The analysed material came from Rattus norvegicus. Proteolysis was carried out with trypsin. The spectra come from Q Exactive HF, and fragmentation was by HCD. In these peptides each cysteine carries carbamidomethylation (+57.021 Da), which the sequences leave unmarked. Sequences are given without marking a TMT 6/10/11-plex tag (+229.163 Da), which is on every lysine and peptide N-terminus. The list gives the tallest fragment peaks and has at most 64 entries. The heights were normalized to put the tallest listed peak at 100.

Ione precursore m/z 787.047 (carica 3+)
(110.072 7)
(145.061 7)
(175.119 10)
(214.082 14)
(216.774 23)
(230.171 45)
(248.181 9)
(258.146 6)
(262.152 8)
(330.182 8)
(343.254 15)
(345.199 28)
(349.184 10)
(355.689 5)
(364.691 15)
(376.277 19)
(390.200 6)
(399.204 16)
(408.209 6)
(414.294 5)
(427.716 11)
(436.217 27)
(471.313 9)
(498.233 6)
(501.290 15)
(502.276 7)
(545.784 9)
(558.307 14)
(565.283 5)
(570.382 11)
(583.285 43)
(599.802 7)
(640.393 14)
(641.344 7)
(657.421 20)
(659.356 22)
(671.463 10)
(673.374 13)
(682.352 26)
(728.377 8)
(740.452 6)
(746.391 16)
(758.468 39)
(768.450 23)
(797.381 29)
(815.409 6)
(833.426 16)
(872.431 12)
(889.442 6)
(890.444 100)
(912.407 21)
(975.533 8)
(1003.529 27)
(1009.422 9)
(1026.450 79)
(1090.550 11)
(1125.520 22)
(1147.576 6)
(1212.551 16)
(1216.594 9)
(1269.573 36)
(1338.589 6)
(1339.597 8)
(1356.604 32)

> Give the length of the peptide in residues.
22 residues long.

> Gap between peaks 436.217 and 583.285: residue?
The separation is 147.068, consistent with phenylalanine (F) at residue mass 147.068.

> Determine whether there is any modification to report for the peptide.
Modified: yes (deamidation on N1).

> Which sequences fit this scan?
N[Deamidated]GVGTSSGLSGSVNDDVFSSSR
Confidence: near certain
Alternative assignments: n/a

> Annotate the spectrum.
m/z 145.061: internal-SG
m/z 175.119: y1+
m/z 230.171: whole tag
m/z 258.146: internal-VGT
m/z 262.152: y2+
m/z 345.199: b1+
m/z 349.184: y3+
m/z 436.217: y4+
m/z 501.290: b3+
m/z 558.307: b4+
m/z 583.285: y5+
m/z 641.344: b5-H2O+
m/z 659.356: b5+
m/z 682.352: y6+
m/z 728.377: b6-H2O+
m/z 746.391: b6+
m/z 797.381: y7+
m/z 815.409: b7-H2O+
m/z 833.426: b7+
m/z 872.431: b8-H2O+
m/z 890.444: b8+
m/z 912.407: y8+
m/z 975.533: a9+
m/z 1003.529: b9+
m/z 1009.422: y9-NH3+
m/z 1026.450: y9+
m/z 1125.520: y10+
m/z 1147.576: b11+
m/z 1212.551: y11+
m/z 1216.594: b12-H2O+
m/z 1269.573: y12+
m/z 1338.589: y13-H2O+
m/z 1339.597: y13-H2O+ M+1
m/z 1356.604: y13+